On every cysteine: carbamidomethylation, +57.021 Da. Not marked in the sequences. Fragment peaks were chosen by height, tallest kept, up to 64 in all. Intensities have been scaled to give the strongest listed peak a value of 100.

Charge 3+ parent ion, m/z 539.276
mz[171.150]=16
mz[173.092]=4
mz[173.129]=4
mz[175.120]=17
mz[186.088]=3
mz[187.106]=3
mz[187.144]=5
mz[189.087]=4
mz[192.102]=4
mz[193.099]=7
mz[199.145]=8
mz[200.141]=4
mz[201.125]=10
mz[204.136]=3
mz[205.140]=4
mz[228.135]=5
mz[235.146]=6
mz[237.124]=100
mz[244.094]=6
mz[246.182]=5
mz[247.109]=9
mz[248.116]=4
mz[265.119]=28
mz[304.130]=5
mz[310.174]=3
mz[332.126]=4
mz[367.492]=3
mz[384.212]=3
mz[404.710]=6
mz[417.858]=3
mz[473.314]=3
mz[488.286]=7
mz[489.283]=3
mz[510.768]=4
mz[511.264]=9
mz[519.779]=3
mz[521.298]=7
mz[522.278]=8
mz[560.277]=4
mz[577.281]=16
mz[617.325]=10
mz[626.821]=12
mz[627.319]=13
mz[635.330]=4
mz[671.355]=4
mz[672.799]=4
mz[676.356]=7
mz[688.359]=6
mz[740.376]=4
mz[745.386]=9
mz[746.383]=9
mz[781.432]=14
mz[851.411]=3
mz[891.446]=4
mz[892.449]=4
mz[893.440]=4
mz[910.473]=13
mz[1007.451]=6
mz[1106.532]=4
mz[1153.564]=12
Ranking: {"TYVVDQEGNHNLVK": "99%"}
Modified residues: none
Elemental formula: C70H110N20O24
Cleavages seen: 8 of 13
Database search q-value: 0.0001
Precursor neutral mass: 1614.806 Da
Peak identities: 171.15: int(VV-CO); 199.15: int(VV); 200.14: int(NL-CO); 228.14: int(NL); 237.12: a2+; 244.09: int(DQ); 246.18: y2+; 247.11: b2-H2O+; 265.12: b2+; 473.31: y4+; 510.77: y9-H2O++; 511.26: y9-NH3++; 519.78: y9++; 560.28: b5-H2O+; 577.28: y10++; 626.82: y11++; 627.32: y11++ isotope; 676.36: y12++; 781.43: y7+; 893.44: y8-NH3+; 910.47: y8+; 1153.56: y10+

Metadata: Sample details: organism: Plasmodium falciparum; strain: NF54; extract: streptavidin pull-down of biotinylated proteins; method: nanoLC-MS/MS Orbitrap Exploris 480 DDA positive mode. Peptides were produced with trypsin as the protease. Ion dissociation was performed by HCD.